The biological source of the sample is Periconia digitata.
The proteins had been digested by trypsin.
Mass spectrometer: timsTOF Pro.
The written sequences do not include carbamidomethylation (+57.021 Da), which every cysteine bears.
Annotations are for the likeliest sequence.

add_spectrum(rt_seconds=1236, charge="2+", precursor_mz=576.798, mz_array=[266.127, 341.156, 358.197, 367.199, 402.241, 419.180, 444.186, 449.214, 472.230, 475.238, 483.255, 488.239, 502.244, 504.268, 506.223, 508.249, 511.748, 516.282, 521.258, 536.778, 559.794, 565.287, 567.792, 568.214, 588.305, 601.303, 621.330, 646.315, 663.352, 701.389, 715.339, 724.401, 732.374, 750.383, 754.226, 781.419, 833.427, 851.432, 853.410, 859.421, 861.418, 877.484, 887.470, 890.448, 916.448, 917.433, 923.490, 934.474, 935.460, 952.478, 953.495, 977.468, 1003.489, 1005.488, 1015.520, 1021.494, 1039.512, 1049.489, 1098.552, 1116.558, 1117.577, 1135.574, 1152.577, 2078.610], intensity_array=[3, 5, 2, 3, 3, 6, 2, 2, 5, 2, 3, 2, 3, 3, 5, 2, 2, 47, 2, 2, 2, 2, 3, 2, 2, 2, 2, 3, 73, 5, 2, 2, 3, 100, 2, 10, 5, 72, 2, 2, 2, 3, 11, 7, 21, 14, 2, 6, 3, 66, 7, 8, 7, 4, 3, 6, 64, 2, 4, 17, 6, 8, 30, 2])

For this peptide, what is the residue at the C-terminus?
That is arginine (R).

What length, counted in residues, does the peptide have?
The peptide is 11 residues long.

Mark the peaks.
m/z 402.241: y3+
m/z 472.230: b5-H2O+
m/z 511.748: y10-NH3++
m/z 516.282: y5+
m/z 567.792: prec-H2O++
m/z 663.352: y6+
m/z 732.374: y7-H2O+
m/z 750.383: y7+
m/z 833.427: y8-H2O+
m/z 851.432: y8+
m/z 934.474: y9-H2O+
m/z 935.460: y9-NH3+
m/z 952.478: y9+
m/z 1021.494: y10-H2O+
m/z 1039.512: y10+

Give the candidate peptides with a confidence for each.
ISTTSFGGLNR - 0.99

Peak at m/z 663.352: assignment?
The identity of the m/z 663.352 peak is y6+: the last 6 residues (FGGLNR), charge 1+.

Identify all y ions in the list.
y3, y5, y6, y7, y8, y9 and y10.

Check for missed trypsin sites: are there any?
It has none.